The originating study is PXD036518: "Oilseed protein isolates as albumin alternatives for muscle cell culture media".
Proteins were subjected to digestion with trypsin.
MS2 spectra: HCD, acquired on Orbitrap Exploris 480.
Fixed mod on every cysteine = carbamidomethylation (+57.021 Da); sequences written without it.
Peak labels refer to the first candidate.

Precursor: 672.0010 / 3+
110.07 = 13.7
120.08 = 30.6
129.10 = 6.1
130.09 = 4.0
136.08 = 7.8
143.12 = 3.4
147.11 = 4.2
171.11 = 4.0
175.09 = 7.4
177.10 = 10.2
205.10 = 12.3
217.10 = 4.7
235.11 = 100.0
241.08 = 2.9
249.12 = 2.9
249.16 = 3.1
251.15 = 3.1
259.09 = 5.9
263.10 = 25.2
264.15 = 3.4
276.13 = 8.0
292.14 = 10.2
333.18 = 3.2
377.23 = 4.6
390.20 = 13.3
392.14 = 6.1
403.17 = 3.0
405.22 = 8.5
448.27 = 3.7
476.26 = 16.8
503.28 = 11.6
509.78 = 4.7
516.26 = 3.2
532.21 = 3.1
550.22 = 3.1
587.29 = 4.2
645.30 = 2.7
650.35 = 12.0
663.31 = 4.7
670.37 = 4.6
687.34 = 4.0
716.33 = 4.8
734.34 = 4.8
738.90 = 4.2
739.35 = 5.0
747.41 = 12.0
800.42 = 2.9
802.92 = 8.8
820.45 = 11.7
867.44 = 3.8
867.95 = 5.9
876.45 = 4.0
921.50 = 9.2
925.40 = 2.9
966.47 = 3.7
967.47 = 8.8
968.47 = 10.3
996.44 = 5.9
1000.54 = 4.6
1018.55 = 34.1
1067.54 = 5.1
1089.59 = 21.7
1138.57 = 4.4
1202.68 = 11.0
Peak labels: imm(H) 110.07; imm(F) 120.08; y1-H2O 129.10; y1-NH3 130.09; internal GL-CO 143.12; y1 147.11; internal GL 171.11; a2 235.11; internal EE-H2O 241.08; internal HL 251.15; internal EE 259.09; b2 263.10; internal PGH 292.14; y3 333.18; y4 390.20; b3 392.14; internal PGHL 405.22; internal PGHLA 476.26; y5 503.28; y10++ 509.78; y6 650.35; y13++ 670.37; y15++ 747.41; y16-H2O++ 802.92; y8 820.45; y17-H2O++ 867.44; y17-NH3++ 867.95; y17++ 876.45; y9 921.50; b8 925.40; b9 996.44; y10-H2O 1000.54; y10 1018.55; y11 1089.59; y12 1202.68
Suggested sequence: DFEEPGHLAPTGLFLGGEK (0.99)
Molecular formula: C92H136N22O29
Calculated monoisotopic mass: 2012.9844 Da
Bond coverage: 14 of 18
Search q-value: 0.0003
Observed mass: 2012.981 Da
Residues whose order the peaks leave open: D1-F2, P5-G6, G12-L13, G17-E18